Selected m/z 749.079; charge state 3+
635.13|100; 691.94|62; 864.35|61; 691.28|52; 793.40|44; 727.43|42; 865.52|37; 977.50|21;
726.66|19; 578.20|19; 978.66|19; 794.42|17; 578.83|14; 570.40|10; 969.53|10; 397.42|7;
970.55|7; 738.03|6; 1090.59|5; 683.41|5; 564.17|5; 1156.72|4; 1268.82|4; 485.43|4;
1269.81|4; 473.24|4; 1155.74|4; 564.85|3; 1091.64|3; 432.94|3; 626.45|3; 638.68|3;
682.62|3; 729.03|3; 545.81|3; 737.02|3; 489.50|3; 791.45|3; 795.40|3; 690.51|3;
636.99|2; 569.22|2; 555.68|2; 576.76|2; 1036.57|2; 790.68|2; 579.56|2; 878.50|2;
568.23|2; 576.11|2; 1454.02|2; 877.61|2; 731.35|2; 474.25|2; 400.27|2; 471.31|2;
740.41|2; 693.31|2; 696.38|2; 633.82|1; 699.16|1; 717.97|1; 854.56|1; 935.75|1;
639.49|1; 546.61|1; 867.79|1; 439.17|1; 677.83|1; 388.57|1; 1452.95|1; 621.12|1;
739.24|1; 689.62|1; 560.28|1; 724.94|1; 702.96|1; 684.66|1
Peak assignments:
568.23,y4
793.40,y6 +PQ
864.35,y7 +A
977.50,y8 +I
1090.59,y9 +L
545.81,y9++
570.40,b4
683.41,b5 +L
969.53,b8 +GND
1155.74,b9 +W
578.20,b9++
1268.82,b10 +L
635.13,b10++
691.28,b11++ +I
726.66,b12++ +A
794.42,y6 M+1
865.52,y7 M+1
970.55,b8 M+1
1091.64,y9 M+1
1269.81,b10 M+1
Matches:
* [+229.1629]-VAAVLGNDWLIAPQEYTR [99%]
Mods: a TMT 6/10/11-plex tag on the N-terminus
Formula: C100[13C]4H162N25[15N]O29
Calculated monoisotopic mass: 2244.2106 Da
Bonds covered: 8 of 17
From protein: Uncharacterized protein (PAPYR_3552, A0ABQ8ULW4)
Species: Paratrimastix pyriformis
Residues the ladder does not order: V1-V4, G6-D8, P13-Q14, E15-R18

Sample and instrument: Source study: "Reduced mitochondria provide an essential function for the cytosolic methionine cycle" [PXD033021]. The biological material was derived from Paratrimastix pyriformis. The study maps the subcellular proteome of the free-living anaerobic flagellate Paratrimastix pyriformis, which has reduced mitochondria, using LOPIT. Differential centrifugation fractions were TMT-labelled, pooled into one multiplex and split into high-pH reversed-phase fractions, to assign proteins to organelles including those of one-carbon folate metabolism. The sample: material: cells; tmt channels: differential centrifugation subcellular fractions (LOPIT). The protease here was trypsin. Fragmentation was carried out by CID, with Orbitrap Fusion as the instrument. Low-resolution MS/MS; allow 0.5 m/z on fragment masses.